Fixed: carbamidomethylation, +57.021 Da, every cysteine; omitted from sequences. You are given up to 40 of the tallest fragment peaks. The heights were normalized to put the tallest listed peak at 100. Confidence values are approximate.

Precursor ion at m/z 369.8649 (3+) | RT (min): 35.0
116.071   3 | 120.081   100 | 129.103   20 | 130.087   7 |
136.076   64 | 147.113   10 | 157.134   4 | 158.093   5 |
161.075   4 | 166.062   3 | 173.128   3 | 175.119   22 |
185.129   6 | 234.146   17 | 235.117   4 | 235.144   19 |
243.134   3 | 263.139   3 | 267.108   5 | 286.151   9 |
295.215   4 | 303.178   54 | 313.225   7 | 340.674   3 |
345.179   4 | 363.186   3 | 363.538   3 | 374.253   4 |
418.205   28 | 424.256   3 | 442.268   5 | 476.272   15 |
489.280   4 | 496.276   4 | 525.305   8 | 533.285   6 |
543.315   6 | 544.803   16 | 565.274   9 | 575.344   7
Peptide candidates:
1. KAIETFDQR (secure)
Modified residues: none; Theoretical neutral mass: 1106.5720 Da; Precursor mass error: +0.8 ppm; Share of listed intensity explained: 54%; Cleavages seen: 6 of 8; From protein: GB1/RHD3-type G domain-containing protein (101737960, A0A8R2ANI8); Position in protein: 539-547; Observed mass: 1106.573 Da; Order not shown by the fragments: K1-I3
Peaks accounted for:
y(1)	175.119
y(2)	303.178
y(3)	418.205
y(4)	565.274
b(3)	313.225
b(4)	442.268
b(5)	543.315
y(1)-NH3	158.093
y(2)-NH3	286.151
b(3)-H2O	295.215
b(4)-H2O	424.256
b(5)-H2O	525.305
internal AI-CO	157.134
internal AI	185.129
internal IE	243.134
immonium F	120.081

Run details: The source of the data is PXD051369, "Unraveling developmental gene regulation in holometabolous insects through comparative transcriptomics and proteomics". The sample comes from Bombyx mori. Experimental condition: material: whole animal; time: pupa, day 3 post-pupation; stage: pupa. Cleavage enzyme: trypsin. Instrument = Orbitrap Exploris 480; fragmentation = HCD.